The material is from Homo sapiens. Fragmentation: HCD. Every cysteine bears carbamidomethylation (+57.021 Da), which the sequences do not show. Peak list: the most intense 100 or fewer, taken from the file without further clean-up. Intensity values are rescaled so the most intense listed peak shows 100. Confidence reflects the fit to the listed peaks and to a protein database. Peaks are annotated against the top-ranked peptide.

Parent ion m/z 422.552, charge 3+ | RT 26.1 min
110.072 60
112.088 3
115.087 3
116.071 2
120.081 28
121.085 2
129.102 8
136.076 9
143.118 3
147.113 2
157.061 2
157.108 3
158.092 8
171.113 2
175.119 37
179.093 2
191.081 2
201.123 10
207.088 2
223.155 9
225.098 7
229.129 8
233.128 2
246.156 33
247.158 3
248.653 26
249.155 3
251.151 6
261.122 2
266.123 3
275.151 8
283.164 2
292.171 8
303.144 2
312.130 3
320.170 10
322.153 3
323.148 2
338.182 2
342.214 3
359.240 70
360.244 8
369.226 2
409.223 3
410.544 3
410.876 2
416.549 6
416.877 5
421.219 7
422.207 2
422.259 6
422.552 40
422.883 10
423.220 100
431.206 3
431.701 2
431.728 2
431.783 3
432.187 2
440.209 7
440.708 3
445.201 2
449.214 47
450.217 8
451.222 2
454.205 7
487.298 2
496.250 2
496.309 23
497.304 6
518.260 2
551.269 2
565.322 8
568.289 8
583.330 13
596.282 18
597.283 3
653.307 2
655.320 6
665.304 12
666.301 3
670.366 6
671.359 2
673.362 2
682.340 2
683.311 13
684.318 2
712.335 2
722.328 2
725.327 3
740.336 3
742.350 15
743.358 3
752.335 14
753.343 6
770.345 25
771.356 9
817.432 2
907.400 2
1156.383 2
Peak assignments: 175.119 is y1 +R, 246.156 is y2 +A, 359.240 is y3 +I, 248.653 is y4++ +H, 583.330 is y5 +S, 292.171 is y5++, 670.366 is y6 +S, 817.432 is y7 +F, 409.223 is y7++, 320.170 is b2 +RY, 449.214 is b3 +E, 596.282 is b4 +F, 683.311 is b5 +S, 770.345 is b6 +S, 907.400 is b7 +H, 454.205 is b7++, 157.108 is y1-H2O, 158.092 is y1-NH3, 229.129 is y2-NH3, 342.214 is y3-NH3, 565.322 is y5-H2O, 283.164 is y5-H2O++, 303.144 is b2-NH3, 431.206 is b3-H2O, 432.187 is b3-NH3, 665.304 is b5-H2O, 752.335 is b6-H2O, 445.201 is b7-H2O++, 568.289 is a4, 655.320 is a5, 742.350 is a6, 416.549 is parent-H2O+++, 416.877 is parent-NH3+++, 422.552 is parent+++, 207.088 is internal SH-H2O, 223.155 is internal HI-CO, 225.098 is internal SH, 251.151 is internal HI, 312.130 is internal SSH, 338.182 is internal SHI, 110.072 is immonium H, 112.088 is immonium R-NH3, 120.081 is immonium F, 136.076 is immonium Y, 121.085 is immonium F isotope, 247.158 is y2 isotope, 249.155 is y4++ isotope, 360.244 is y3 isotope, 422.883 is parent+++ isotope, 450.217 is b3 isotope, 451.222 is b3 2nd isotope, 597.283 is b4 isotope, 666.301 is b5-H2O isotope, 684.318 is b5 isotope, 743.358 is a6 isotope, 753.343 is b6-H2O isotope, 771.356 is b6 isotope
Matches:
1) RYEFSSHIAR | high, 99%
Elemental formula: C56H84N18O16
Intensity explained: 72%
Protein: Zinc finger protein Aiolos (IKZF3, Q9UKT9)
Residues: 492-501
Observed mass: 1264.634 Da
Order not shown by the fragments: R1-Y2